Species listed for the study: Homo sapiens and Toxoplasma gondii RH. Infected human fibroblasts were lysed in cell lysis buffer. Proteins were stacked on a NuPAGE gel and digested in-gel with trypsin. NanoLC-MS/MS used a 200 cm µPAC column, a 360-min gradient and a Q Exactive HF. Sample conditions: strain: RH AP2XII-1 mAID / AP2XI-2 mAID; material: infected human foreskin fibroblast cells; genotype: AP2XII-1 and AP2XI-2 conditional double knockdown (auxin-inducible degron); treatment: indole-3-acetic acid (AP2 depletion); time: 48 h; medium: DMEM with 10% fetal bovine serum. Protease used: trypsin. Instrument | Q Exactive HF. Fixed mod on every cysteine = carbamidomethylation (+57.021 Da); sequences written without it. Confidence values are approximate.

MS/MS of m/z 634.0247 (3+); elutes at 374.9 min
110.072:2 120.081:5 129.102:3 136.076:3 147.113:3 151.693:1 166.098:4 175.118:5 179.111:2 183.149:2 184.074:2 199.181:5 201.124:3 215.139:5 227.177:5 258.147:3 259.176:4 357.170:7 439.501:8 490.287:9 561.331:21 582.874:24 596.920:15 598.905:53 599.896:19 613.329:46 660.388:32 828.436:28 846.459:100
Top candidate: LLETLEELLGEVATIEK (90%)
PTMs: none; Monoisotopic mass: 1899.0452 Da; Precursor error: +3.7 ppm; Share of listed intensity explained: 51%; Cleavages seen: 7 of 16; From protein: Syntaxin 6, n-terminal protein (BN1205_007550, B9Q2S3); Residues: 55-71; Organism: Toxoplasma gondii; Neutral mass: 1899.052 Da; Order not fixed by the main ion series: E3-E7, G10-E11, T14-E16
Peaks accounted for:
y8	846.459
y6	660.388
b7	828.436
y5	561.331
y4	490.287
a2	199.181
b2	227.177
internal-TL	215.139
y2-H2O	258.147
y1-H2O	129.102
y1	147.113